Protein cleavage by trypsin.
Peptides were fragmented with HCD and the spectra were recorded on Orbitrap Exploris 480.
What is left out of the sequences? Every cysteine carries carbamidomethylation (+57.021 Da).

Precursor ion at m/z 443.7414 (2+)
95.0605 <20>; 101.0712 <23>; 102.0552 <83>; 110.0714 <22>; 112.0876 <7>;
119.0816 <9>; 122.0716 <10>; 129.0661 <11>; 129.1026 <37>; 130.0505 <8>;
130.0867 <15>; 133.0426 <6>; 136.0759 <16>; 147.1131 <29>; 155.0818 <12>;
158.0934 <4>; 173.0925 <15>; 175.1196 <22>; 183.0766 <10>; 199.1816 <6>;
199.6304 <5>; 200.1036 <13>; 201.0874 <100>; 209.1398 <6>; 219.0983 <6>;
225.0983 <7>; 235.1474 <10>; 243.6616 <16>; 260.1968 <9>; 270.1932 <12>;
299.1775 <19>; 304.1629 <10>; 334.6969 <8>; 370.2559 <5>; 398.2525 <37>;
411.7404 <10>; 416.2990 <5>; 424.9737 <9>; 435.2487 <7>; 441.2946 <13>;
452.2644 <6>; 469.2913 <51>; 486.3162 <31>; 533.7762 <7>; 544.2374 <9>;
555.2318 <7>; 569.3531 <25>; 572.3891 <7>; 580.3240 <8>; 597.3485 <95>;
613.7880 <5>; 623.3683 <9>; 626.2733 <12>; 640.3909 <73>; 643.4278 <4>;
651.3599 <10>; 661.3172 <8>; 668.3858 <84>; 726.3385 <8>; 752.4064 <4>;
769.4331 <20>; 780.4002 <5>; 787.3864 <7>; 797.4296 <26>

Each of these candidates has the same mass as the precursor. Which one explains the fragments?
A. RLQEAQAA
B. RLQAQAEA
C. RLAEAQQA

Choice B (RLQAQAEA). b and y ions that find a matching peak: 3 for A, 10 for B and 2 for C.

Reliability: 99%
Peak annotations: 219.0983 = y2, 270.1932 = b2, 398.2525 = b3, 469.2913 = b4, 235.1474 = b4 2+, 597.3485 = b5, 299.1775 = b5 2+, 668.3858 = b6, 334.6969 = b6 2+, 797.4296 = b7, 201.0874 = y2-H2O, 452.2644 = b4-NH3, 580.3240 = b5-NH3, 651.3599 = b6-NH3, 780.4002 = b7-NH3, 370.2559 = a3, 441.2946 = a4, 569.3531 = a5, 640.3909 = a6, 769.4331 = a7, 200.1036 = internal QA, 101.0712 = Imm-Q, 102.0552 = Imm-E, 112.0876 = Imm-R-NH3